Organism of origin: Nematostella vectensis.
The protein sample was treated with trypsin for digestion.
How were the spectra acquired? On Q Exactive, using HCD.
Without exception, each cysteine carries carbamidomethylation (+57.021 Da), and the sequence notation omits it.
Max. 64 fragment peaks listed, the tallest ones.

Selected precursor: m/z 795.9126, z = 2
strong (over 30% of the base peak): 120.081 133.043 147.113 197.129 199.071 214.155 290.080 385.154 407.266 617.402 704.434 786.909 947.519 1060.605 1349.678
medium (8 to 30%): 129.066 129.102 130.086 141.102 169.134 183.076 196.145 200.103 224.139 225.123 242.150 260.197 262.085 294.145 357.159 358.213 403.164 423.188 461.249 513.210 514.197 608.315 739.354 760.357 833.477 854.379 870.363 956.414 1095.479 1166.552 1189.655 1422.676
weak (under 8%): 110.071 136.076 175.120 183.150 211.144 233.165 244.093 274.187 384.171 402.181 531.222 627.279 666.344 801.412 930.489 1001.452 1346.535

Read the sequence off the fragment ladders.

In neutral form, the 2+ precursor at m/z 795.9126 has a mass of 1589.811 Da.

y-ion series, C-terminus onward, starting at 19.018 (water plus a proton):
y1 147.113: +128.095 = K
y2 260.197: +113.084 = L/I
y3 407.266: +147.069 = F
y5 617.402: +210.136 = perhaps L/I + P (order unknown)
y6 704.434: +87.032 = S
y7 833.477: +129.043 = E
y8 947.519: +114.042 = N
y9 1060.605: +113.086 = L/I
y10 1189.655: +129.050 = E
y11 1349.678: +160.023 = C(+57.02)
Final y -> MH+: 241.14 = perhaps L/I + Q (order unknown)

b series | from N-terminus | start H+ (1.007):
b2 242.150: +241.143 = perhaps L/I + Q (order unknown)
b3 402.181: +160.031 = C(+57.02)
b4 531.222: +129.041 = E

Putting the steps together: (241.143 Da)CELNES(210.136 Da)FLK. This is not a full sequence. Read L as L or I.

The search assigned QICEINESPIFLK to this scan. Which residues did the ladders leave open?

241.143 Da is QI, whose residues add up to 241.143.
210.136 Da is PI, whose residues add up to 210.137.
The whole peptide comes to 1589.812 Da, against 1589.811 measured.

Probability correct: 99%
Identified fragments: 120.081 is imm(F), 129.102 is y1-H2O, 130.086 is y1-NH3, 133.043 is imm(C(cam)), 147.113 is y1, 183.150 is int(PI-CO), 211.144 is int(PI), 214.155 is a2, 224.139 is b2-H2O, 225.123 is b2-NH3, 242.150 is b2, 244.093 is int(NE), 260.197 is y2, 262.085 is int(CE-CO), 290.080 is int(CE), 358.213 is int(PIF), 384.171 is b3-H2O, 385.154 is b3-NH3, 402.181 is b3, 403.164 is int(ICE), 407.266 is y3, 513.210 is b4-H2O, 514.197 is b4-NH3, 531.222 is b4, 617.402 is y5, 627.279 is b5-NH3, 666.344 is y11-H2O^2, 704.434 is y6, 786.909 is precursor-H2O^2, 833.477 is y7, 870.363 is b7-NH3, 930.489 is y8-NH3, 947.519 is y8, 956.414 is b8-H2O, 1060.605 is y9, 1166.552 is b10-H2O, 1189.655 is y10, 1349.678 is y11